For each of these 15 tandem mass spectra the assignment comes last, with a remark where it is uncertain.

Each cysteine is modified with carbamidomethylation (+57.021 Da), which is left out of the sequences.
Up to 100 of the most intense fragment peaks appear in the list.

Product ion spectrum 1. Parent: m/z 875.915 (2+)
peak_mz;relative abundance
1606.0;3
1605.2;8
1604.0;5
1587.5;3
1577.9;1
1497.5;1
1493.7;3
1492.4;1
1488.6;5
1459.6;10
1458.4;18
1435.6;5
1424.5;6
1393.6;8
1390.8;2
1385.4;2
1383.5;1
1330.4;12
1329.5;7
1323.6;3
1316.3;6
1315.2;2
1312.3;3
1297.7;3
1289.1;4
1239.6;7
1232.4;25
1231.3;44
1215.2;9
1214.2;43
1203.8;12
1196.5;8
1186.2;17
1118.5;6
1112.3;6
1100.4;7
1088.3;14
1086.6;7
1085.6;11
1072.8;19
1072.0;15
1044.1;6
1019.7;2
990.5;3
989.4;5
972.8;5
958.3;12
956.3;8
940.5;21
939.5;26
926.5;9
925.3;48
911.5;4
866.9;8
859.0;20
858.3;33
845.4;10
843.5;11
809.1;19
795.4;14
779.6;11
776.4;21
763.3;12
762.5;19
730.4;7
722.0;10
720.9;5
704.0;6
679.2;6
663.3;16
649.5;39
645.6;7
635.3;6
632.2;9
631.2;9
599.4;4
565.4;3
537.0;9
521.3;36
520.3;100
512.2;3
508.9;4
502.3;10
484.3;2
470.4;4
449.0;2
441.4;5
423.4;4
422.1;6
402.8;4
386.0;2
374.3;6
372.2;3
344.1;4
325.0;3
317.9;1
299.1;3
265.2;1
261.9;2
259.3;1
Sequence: YEEE[Methyl]NFYLEPYLK [probable]; YEE[Methyl]ENFYLEPYLK [unlikely]
Peak assignments for the leading candidate:
mz,ion
520.3,y4
925.3,y7
1231.3,b9
649.5,y5
521.3,y4 13C
1232.4,b9 13C
809.1,b6-NH3
762.5,y6
1458.4,y11
763.3,y6 13C
1459.6,y11 13C
502.3,y4-H2O
632.2,y5-NH3
631.2,y5-H2O
537.0,y8 2+ or a4
926.5,y7 13C
866.9,parent-H2O 2+
1329.5,y10
422.1,b3
679.2,b5
989.4,b7
990.5,b7 13C
265.2,a2

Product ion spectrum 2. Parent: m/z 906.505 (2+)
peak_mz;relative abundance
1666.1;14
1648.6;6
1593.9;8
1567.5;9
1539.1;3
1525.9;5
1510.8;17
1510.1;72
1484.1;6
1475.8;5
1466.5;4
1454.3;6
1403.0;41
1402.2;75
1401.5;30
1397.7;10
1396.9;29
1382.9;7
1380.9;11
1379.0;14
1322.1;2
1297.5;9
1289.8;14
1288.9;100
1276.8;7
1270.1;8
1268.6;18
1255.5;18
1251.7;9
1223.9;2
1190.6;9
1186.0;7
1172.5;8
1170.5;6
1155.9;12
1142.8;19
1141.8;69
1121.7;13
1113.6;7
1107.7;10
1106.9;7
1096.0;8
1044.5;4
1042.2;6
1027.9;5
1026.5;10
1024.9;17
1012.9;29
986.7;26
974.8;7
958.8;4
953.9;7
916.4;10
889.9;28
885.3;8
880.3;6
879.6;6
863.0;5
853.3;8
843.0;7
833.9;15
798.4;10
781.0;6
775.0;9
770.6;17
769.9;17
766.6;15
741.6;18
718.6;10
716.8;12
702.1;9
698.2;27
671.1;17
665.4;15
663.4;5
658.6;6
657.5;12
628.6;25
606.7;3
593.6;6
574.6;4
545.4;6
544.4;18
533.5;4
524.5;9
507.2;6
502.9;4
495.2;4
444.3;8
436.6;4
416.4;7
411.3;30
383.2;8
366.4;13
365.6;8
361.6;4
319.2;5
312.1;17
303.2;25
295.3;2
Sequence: [Delta:H(2)C(2)]-NNGVLFENQLLQIGVK [probable]
Peak assignments:
mz,ion
1288.9,y11
1402.2,y12
1510.1,b13
1141.8,y10
1403.0,y12 13C
411.3,b4
1396.9,b12
1012.9,y9
303.2,y3
1142.8,y10 13C
1268.6,b11
544.4,y5
770.6,y7
312.1,b3
1666.1,b15
1289.8,y11 13C
1155.9,b10
657.5,y6
1397.7,b12 13C
1251.7,b11-NH3
524.5,b5
383.2,a4
416.4,y4
658.6,y6 13C
545.4,y5 13C
1484.1,y13-NH3
295.3,b3-NH3

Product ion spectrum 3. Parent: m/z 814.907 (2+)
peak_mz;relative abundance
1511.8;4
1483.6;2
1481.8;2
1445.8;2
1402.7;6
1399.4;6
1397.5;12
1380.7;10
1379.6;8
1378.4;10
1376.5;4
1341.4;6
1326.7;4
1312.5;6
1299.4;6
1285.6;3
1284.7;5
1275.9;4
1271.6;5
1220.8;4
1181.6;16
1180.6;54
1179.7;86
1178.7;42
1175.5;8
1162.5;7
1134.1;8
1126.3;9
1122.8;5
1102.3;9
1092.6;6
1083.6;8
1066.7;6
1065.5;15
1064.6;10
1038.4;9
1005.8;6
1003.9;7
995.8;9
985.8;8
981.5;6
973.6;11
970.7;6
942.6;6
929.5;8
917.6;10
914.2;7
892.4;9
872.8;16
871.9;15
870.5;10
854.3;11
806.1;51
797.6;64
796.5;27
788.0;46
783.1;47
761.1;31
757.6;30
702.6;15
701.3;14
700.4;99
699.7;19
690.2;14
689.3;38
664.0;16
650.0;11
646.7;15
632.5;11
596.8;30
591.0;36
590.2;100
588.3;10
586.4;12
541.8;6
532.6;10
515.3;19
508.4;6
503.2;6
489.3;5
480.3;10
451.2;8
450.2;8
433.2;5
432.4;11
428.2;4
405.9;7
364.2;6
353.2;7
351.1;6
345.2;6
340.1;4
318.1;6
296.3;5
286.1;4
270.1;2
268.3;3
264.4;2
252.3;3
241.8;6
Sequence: SNTM[Oxidation]PPN[Deamidated]LGNAGLLGR [probable]
Peak assignments:
mz,ion
590.2,y12 2+
700.4,y7
1179.7,y12
1180.6,y12 13C
806.1,parent-H2O 2+
757.6,y8
515.3,y5
664.0,y13 2+
701.3,y7 13C
586.4,y6
1397.5,b14
854.3,b8-H2O
870.5,y9
1380.7,b14-NH3
450.2,b4
929.5,b9
541.8,y11 2+
345.2,y3
1284.7,b13
1326.7,y13
286.1,b3-NH3
1285.6,b13 13C

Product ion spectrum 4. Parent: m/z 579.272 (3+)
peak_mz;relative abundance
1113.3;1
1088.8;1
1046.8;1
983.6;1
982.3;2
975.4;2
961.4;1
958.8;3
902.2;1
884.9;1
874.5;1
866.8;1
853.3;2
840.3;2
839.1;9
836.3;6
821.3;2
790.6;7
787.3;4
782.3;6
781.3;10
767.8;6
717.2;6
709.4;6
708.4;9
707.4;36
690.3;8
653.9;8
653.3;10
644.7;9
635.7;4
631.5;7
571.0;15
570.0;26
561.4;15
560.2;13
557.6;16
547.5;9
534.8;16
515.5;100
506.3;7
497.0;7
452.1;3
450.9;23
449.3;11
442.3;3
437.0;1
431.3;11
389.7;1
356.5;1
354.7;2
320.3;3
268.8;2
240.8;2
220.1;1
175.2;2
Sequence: RM[Dioxidation]EEEERLAEQQR [probable]
Peak assignments:
mz,ion
515.5,y8 2+
707.4,b5
450.9,y7 2+
561.4,b4-NH3
560.2,y4 or b4-H2O
449.3,b3
431.3,y3
781.3,b12 2+ or y12-H2O 2+
653.3,b10 2+
644.7,y10 2+ or b10-H2O 2+
708.4,b5 13C
690.3,b5-NH3
790.6,y12 2+
631.5,y5
497.0,b7 2+
506.3,y8-H2O 2+
836.3,b6
320.3,b2

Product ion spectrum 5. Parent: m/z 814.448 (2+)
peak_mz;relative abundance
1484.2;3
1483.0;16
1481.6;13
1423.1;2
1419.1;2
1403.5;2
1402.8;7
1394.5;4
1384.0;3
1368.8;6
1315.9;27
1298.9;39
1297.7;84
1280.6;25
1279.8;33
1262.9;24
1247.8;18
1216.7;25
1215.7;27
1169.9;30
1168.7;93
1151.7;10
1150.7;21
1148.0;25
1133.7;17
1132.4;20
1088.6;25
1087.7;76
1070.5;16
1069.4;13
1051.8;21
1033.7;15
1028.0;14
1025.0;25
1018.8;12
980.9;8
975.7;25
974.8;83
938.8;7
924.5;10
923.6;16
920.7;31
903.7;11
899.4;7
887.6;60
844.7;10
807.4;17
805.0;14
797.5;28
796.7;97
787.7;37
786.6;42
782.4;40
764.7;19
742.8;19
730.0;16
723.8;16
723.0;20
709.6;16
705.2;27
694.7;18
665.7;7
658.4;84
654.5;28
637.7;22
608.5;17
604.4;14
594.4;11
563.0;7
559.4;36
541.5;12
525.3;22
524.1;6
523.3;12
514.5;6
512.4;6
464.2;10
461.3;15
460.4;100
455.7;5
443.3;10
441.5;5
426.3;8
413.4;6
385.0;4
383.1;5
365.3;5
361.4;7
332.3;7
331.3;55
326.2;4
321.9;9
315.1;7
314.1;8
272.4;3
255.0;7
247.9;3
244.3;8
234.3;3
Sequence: no reliable match

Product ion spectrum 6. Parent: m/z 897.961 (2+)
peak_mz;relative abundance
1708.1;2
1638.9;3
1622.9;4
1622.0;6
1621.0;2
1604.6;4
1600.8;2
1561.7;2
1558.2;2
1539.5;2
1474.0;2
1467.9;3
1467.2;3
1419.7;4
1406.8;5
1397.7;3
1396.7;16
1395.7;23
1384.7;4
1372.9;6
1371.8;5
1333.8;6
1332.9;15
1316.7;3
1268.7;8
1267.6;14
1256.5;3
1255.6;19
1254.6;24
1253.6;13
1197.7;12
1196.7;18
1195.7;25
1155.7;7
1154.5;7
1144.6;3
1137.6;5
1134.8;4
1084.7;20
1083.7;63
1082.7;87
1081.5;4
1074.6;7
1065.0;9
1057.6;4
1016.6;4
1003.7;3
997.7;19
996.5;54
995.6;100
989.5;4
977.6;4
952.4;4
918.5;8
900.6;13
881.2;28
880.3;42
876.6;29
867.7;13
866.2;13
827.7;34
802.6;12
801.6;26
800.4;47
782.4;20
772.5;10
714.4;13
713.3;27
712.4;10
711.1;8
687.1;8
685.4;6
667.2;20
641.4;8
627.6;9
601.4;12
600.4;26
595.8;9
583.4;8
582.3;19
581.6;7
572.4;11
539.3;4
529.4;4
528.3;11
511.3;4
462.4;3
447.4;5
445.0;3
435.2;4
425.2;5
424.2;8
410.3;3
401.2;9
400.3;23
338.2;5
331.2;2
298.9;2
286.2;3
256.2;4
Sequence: [Delta:H(2)C(2)]-DYASHLSPGSIIQPQR [probable]
Peak assignments:
mz,ion
995.6,y9
1082.7,y10
1083.7,y10 13C
996.5,y9 13C
800.4,b7
827.7,y15 2+
713.3,b6
801.6,b7 13C
600.4,b5
1195.7,y11
400.3,y3
1395.7,b13
667.2,y12 2+
782.4,b7-H2O
582.3,b5-H2O
1196.7,y11 13C
1396.7,b13 13C
1332.9,y12
1267.6,b12
714.4,b6 13C
601.4,b5 13C
528.3,y4
572.4,a5
772.5,a7
401.2,y3 13C
641.4,y5
1268.7,b12 13C
583.4,b5-H2O 13C
1154.5,b11
1333.8,y12 13C
685.4,a6
529.4,y4 13C
1419.7,y13
511.3,y4-NH3
977.6,y9-H2O
435.2,a4
286.2,y2-NH3

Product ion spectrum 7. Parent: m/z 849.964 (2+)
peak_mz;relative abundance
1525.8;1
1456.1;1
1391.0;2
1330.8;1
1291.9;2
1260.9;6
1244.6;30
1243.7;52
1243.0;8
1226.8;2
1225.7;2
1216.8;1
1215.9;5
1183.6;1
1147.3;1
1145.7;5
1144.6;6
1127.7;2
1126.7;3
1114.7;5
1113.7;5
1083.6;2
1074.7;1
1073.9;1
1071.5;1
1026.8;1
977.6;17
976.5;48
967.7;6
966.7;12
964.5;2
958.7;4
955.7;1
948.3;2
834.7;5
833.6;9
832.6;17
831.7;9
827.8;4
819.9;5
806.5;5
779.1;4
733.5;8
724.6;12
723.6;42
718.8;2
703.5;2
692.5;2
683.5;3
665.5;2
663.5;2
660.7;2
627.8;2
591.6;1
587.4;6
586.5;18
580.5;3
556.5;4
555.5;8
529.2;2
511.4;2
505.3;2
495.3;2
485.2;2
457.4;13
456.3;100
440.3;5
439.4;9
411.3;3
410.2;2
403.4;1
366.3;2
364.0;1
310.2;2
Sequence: [Delta:H(2)C(2)]-LGLEFFDQPAVPLAR [probable]
Peak assignments:
mz,ion
456.3,y4
1243.7,b11
976.5,b8
723.6,y7
1244.6,b11 13C
586.5,b5
977.6,b8 13C
457.4,y4 13C
724.6,y7 13C
966.7,y9
439.4,b4
733.5,b6
555.5,y5
967.7,y9 13C
1144.6,b10
587.4,b5 13C
1260.9,y11
1145.7,b10 13C
1215.9,a11
1113.7,y10
958.7,b8-H2O
411.3,a4
1126.7,b10-H2O

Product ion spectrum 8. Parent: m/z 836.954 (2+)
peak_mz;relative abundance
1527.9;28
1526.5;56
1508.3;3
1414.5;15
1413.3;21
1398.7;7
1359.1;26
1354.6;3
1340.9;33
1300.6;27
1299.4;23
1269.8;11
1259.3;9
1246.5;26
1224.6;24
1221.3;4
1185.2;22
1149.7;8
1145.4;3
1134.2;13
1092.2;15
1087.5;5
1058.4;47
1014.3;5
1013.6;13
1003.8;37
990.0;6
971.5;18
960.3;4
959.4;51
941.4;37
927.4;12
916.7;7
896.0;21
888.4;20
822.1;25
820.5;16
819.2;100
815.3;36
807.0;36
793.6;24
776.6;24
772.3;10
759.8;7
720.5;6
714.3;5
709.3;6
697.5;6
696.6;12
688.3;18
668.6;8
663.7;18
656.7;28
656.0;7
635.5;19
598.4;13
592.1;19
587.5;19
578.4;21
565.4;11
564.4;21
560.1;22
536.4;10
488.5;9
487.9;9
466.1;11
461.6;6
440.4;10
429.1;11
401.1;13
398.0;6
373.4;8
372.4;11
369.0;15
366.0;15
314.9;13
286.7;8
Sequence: DVTVLSVAEE[Methyl]QDLLK [likely]; DVTVLSVAE[Methyl]EQDLLK [unlikely]
Peak assignments for the leading candidate:
mz,ion
1526.5,b14
959.4,y8
1058.4,y9
1300.6,b12
1413.3,b13
888.4,y7
1414.5,b13 13C
487.9,y4
398.0,b4-NH3
714.3,b7
960.3,y8 13C
1145.4,y10

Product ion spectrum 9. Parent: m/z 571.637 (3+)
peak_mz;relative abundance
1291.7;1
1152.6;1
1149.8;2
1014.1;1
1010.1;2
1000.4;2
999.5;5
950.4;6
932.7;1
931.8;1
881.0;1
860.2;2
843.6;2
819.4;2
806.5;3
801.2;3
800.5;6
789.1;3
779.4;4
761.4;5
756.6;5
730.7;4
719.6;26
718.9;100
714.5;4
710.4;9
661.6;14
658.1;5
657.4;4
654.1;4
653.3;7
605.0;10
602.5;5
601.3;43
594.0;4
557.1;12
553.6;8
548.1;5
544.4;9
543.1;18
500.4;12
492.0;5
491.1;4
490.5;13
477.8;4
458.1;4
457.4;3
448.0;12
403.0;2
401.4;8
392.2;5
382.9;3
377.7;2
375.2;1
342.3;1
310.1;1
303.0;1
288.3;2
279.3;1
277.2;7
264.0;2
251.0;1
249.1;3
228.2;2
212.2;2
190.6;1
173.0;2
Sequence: LYDLNHNEIGE[Methyl]LIR [probable]
Peak assignments:
mz,ion
718.9,y12 2+
601.3,y5
661.6,y11 2+
557.1,b9 2+
500.4,b8 2+
605.0,y10 2+
401.4,y3
277.2,b2
800.5,y13 2+
999.5,b8
756.6,b6
392.2,b3
714.5,y6
249.1,a2
288.3,y2
1000.4,b8 13C
843.6,y7

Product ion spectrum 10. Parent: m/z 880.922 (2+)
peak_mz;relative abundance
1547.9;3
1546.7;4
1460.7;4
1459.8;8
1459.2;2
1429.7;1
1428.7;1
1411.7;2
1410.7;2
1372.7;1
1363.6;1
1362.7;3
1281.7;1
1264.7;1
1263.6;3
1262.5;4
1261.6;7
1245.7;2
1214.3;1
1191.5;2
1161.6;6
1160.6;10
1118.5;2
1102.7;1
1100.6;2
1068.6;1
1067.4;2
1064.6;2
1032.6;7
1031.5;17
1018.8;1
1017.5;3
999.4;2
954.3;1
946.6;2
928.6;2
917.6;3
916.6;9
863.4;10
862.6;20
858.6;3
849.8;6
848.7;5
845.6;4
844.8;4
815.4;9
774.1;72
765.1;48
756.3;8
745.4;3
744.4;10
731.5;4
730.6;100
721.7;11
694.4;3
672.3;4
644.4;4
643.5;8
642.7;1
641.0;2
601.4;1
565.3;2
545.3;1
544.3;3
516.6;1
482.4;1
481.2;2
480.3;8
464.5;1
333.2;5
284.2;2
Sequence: unknown

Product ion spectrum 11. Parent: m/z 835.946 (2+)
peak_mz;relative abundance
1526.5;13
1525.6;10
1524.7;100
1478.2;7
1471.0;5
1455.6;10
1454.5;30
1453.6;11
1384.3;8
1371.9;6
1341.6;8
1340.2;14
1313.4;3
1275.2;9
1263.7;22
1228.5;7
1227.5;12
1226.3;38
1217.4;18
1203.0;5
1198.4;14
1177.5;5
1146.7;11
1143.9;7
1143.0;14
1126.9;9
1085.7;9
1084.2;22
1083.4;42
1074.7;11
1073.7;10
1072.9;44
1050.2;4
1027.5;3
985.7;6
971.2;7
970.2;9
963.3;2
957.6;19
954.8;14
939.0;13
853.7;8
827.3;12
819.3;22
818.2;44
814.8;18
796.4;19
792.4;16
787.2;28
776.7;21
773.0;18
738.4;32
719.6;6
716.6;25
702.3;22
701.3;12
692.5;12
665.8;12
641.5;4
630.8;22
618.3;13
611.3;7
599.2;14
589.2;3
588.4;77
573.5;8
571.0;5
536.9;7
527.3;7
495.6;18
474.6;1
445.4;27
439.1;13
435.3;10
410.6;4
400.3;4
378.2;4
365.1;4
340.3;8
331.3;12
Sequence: AEVEVADE[Methyl]LLE[Methyl]NLAK [probable]
Peak assignments:
mz,ion
1524.7,b14
588.4,y5
1072.9,y9
1083.4,b10
445.4,y4
1084.2,b10 13C
796.4,y7-H2O
957.6,y8
599.2,b6
701.3,y6
331.3,y3
1453.6,b13
1525.6,b14 13C
1073.7,y9 13C
536.9,y9 2+
1371.9,y12
589.2,y5 13C

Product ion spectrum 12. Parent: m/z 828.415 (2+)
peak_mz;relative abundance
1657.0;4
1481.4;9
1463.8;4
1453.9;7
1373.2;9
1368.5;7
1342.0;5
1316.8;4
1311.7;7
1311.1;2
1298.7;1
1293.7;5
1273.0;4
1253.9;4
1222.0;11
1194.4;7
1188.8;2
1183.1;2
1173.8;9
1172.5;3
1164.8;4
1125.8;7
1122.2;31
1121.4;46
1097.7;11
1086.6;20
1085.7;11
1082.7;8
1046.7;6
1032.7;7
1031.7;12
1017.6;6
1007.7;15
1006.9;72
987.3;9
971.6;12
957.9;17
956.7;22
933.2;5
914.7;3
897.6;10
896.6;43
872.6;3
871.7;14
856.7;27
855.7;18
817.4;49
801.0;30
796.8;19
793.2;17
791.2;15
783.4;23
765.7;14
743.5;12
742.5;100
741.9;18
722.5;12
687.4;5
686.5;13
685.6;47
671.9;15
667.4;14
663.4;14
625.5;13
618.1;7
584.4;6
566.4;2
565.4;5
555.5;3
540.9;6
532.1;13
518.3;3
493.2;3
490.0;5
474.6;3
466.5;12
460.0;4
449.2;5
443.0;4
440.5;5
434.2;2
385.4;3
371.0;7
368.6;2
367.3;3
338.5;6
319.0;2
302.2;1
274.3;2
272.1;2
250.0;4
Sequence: [Delta:H(2)C(2)]-EQTVSETLGPGGEAVR [likely]
Peak assignments:
mz,ion
742.5,y8
685.6,y7
896.6,b8-H2O
783.4,b7-H2O
956.7,y10
855.7,y9
957.9,y10 13C
667.4,y7-H2O
686.5,y7 13C
743.5,y8 13C
971.6,b9
466.5,b4-H2O
1097.7,a11
1085.7,y11
1125.8,b11
1311.7,b13
1453.9,a15
1293.7,b13-H2O
1463.8,b15-H2O
1253.9,y13-H2O
1164.8,b12-H2O
385.4,b3
474.6,y4
367.3,b3-H2O
914.7,b8
274.3,y2

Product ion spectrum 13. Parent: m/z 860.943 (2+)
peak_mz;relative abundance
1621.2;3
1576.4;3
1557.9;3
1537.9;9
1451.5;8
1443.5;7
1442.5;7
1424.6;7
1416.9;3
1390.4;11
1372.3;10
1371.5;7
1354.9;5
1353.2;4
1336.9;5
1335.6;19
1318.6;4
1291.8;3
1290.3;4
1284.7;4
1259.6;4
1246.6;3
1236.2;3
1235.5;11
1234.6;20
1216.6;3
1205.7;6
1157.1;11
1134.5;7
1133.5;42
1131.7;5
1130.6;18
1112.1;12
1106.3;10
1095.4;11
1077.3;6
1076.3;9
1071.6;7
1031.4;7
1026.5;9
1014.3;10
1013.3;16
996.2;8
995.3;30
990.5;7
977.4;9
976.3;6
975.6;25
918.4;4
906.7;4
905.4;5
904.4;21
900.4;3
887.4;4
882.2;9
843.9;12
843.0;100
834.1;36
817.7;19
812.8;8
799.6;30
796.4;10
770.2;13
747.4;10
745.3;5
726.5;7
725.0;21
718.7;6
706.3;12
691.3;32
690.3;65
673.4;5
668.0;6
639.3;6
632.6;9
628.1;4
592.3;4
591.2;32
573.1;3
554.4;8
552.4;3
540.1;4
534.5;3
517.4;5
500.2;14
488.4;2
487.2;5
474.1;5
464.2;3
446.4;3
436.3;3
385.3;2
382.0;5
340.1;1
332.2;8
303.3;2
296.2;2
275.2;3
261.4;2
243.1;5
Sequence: EE[Methyl]LTTGTATIVCVANK [likely]; E[Methyl]ELTTGTATIVCVANK [unlikely]
Peak assignments for the leading candidate:
mz,ion
690.3,y6
1133.5,y11
691.3,y6 13C
591.2,y5
975.6,y9
904.4,y8
725.0,y14 2+
1234.6,y12
1335.6,y13
1130.6,b11
1235.5,y12 13C
796.4,y15 2+
332.2,y3
1031.4,b10
1134.5,y11 13C
905.4,y8 13C
243.1,y2-H2O
1131.7,b11 13C
487.2,b4
887.4,y8-NH3
1318.6,y13-NH3
918.4,b9
592.3,y5 13C
900.4,b9-H2O
1216.6,y12-H2O

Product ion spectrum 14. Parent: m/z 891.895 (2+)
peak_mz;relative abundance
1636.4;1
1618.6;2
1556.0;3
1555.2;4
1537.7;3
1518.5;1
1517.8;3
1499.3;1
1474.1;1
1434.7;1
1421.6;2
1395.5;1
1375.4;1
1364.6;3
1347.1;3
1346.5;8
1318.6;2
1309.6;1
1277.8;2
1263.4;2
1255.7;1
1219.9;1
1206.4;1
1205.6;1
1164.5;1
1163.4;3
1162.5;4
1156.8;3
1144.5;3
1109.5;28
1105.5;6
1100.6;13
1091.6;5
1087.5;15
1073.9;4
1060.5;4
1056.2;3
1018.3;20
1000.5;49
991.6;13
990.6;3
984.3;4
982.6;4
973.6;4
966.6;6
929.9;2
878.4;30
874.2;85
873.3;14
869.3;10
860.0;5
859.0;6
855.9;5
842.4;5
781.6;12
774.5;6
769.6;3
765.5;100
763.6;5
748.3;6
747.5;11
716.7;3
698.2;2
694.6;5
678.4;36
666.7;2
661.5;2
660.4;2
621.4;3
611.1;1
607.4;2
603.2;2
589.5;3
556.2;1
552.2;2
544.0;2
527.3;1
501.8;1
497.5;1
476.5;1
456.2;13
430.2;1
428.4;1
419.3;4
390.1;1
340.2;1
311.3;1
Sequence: [Delta:H(2)C(2)]-VTDESIPSYSGSDM[Oxidation]PR [unlikely]
Peak assignments:
mz,ion
765.5,y7
1000.5,b9-H2O
678.4,y6
1018.3,b9
1087.5,b10-H2O
747.5,y7-H2O
1105.5,b10
748.3,y7-NH3
1162.5,b11
419.3,y3
621.4,y5
990.6,a9
1144.5,b11-H2O
1364.6,b13
1163.4,b11 13C
660.4,y6-H2O

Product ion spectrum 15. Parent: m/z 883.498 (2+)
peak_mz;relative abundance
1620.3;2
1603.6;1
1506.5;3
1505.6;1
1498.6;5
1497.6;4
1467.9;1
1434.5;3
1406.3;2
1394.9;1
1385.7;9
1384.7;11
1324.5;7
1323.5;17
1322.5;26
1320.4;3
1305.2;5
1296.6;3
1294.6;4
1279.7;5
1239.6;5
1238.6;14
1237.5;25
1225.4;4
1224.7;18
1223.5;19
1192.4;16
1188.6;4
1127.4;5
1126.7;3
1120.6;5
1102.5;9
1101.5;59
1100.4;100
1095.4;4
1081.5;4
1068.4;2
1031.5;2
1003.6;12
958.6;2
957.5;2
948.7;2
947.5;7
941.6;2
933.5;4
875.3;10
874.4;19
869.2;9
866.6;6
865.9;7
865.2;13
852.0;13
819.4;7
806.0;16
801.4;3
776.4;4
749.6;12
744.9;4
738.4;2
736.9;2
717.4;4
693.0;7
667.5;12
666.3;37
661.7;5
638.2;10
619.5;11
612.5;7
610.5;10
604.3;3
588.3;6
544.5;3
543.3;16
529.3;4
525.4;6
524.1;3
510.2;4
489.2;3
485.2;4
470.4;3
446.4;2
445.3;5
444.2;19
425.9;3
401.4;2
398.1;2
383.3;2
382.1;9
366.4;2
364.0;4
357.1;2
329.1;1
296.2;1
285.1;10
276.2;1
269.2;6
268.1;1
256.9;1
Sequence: [Delta:H(2)C(2)]-ELLFHPALFEVPSLK [probable]
Peak assignments:
mz,ion
1100.4,y10
1101.5,y10 13C
666.3,b5
1322.5,b11
1237.5,y11
1223.5,b10
874.4,parent-H2O 2+
444.2,y4
1224.7,b10 13C
1323.5,b11 13C
543.3,y5
806.0,y14 2+
1238.6,y11 13C
667.5,b5 13C
1003.6,y9
749.6,y13 2+
619.5,y11 2+
1384.7,y12
610.5,y11-H2O 2+
638.2,a5
382.1,b3
1385.7,y12 13C
947.5,b8
693.0,y12 2+
819.4,y7
525.4,y5-H2O
269.2,b2
445.3,y4 13C
529.3,b4
1294.6,a11
544.5,y5 13C
801.4,y7-H2O
383.3,b3 13C

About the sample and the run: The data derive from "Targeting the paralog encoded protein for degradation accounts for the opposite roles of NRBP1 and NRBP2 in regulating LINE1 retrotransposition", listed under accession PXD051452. Organism of origin: Homo sapiens. CHAPS lysis, anti-NRBP1/2 or IgG immunoprecipitation on Protein G Dynabeads, 4–12% Bis-Tris gel, in-gel trypsin digestion; nanoLC C18 on LTQ Orbitrap XL (TOP5) or Orbitrap Elite (TOP25), data-dependent acquisition. Digested with trypsin. Fragment m/z values are accurate only to about 0.5.